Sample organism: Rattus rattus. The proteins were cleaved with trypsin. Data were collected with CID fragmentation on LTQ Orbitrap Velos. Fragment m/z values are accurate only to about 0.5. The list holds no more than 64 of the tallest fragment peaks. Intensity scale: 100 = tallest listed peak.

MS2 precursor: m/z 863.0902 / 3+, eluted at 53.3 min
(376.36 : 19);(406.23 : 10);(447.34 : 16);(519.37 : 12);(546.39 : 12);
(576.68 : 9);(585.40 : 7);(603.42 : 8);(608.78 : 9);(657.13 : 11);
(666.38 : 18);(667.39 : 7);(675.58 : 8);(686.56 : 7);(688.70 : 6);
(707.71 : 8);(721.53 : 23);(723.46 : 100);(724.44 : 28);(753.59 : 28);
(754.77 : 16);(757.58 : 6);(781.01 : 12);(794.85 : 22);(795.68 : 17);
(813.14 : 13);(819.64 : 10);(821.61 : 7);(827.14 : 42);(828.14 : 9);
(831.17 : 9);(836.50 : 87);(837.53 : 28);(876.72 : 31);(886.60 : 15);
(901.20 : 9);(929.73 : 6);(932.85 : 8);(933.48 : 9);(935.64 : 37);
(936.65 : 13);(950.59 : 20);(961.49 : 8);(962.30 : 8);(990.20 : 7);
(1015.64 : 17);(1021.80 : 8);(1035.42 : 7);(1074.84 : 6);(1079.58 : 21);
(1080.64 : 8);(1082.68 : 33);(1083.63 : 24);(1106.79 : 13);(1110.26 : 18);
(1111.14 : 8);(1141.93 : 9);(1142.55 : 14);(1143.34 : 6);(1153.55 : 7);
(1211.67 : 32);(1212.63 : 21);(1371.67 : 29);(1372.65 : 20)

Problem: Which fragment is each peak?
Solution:
ion	m/z
y4	406.23
y5	519.37
y6	666.38
y7	723.46
y8	836.50
y9	935.64
y10	1082.68
y11	1211.67
y12	1371.67
y12 2+	686.56
y14 2+	819.64
y18 2+	1021.80
y20 2+	1106.79
b1	376.36
b2	447.34
b3	546.39
b4	603.42
b6	821.61
b7	950.59
b8	1079.58
b9 2+	608.78
b10 2+	688.70
b11 2+	753.59
b12 2+	827.14
b13 2+	876.72
b14 2+	932.85
b15 2+	961.49
b4-H2O	585.40
y6 isotope	667.39
y7 isotope	724.44
y8 isotope	837.53
y9 isotope	936.65
b8 isotope	1080.64
y10 isotope	1083.63
y11 isotope	1212.63
y12 isotope	1372.65

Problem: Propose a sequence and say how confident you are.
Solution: (itraq8)-AAVGM(ox)AEEHC(cam)EFVIGFISGSR
P(correct): 0.99

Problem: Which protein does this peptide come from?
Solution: Uridine 5'-monophosphate synthase (Umps, A0ABK0M2N2, Rattus norvegicus), residues 385 to 405.

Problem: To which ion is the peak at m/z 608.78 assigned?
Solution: At m/z 608.78 the ion is b9 2+, which denotes the first 9 residues (AAVGMAEEH), charge 2+.